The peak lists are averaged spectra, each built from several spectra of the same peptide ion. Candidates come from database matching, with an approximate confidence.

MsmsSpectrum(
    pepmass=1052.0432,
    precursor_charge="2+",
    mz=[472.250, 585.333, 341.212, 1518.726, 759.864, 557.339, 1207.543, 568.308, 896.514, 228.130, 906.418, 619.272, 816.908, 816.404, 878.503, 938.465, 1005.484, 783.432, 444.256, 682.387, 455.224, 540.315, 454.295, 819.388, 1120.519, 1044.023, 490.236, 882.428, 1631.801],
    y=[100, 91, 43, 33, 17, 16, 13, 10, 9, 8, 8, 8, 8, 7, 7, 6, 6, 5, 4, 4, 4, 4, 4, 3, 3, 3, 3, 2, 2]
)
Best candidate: NILMIPTISDVSTVEEWR
Estimated confidence: 99%
Mods: none; Molecular formula: C93H151N23O30S; Calculated mass: 2102.0718 Da; Intensity explained: 97%; Cleavages seen: 13 of 17; Order taken from the database: N1-I2, T13-V14, E16-R18
Matched peaks:
472.250 b4
585.333 b5
341.212 b3
1518.726 y13
759.864 y13++
557.339 a5
1207.543 y10
568.308 b5-NH3
896.514 b8
228.130 b2
906.418 y7
619.272 y4
816.908 y14++ M+1
816.404 y14++
878.503 b8-H2O
938.465 y16++
1005.484 y8
783.432 b7
444.256 a4
682.387 b6
455.224 b4-NH3
819.388 y6
1120.519 y9
490.236 y3
1631.801 y14

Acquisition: Derived from Zea mays. Fragmentation | CID.